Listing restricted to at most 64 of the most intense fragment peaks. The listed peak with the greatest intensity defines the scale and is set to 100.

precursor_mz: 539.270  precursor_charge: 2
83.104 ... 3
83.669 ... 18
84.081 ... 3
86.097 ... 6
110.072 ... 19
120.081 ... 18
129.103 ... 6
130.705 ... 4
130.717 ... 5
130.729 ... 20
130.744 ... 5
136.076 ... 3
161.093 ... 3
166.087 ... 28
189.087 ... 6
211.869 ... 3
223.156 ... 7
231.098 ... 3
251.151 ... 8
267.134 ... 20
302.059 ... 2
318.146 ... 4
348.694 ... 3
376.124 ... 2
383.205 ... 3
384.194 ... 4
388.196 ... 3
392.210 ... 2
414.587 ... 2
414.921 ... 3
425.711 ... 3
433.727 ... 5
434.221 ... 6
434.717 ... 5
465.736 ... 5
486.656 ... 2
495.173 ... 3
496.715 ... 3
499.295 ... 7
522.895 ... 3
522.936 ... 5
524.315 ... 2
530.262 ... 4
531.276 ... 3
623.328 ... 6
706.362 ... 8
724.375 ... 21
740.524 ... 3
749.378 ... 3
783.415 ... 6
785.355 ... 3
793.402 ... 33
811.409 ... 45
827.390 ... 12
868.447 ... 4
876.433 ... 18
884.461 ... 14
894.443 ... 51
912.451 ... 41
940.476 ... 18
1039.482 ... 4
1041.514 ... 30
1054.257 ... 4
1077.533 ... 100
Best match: HLRSETSTF
Confidence: 0.99
Competing matches: none in contention
PTMs: none
Formula: C46H72N14O16
Intensity explained: 68%
Cleavages seen: 6 of 8
Source protein: Bone marrow proteoglycan (PRG2, P13727)
Location: 18-26
Precursor neutral mass: 1076.525 Da
Stretches of unproven order: R3-E5
Explained peaks:
| m/z | ion |
|---|---|
| 86.097 | immonium L/I |
| 110.072 | immonium H |
| 120.081 | immonium F |
| 161.093 | TS-CO internal |
| 166.087 | y1 |
| 189.087 | TS internal |
| 223.156 | a2 |
| 231.098 | ET internal |
| 251.151 | b2 |
| 267.134 | y2 |
| 530.262 | precursor-H2O^2 |
| 623.328 | b5 |
| 706.362 | b6-H2O |
| 724.375 | b6 |
| 783.415 | a7 |
| 793.402 | b7-H2O |
| 811.409 | b7 |
| 827.390 | y7 |
| 884.461 | a8 |
| 894.443 | b8-H2O |
| 912.451 | b8 |
| 940.476 | y8 |
| 1077.533 | precursor |

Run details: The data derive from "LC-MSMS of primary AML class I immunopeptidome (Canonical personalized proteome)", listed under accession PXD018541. Sample source (organism): Homo sapiens. Sample conditions: material: xenograft tumor from NSG mouse; clinical group: acute myeloid leukemia; extract: MHC class I peptides. No protease step here; the peptides were measured undigested. Spectrometer: Q Exactive HF.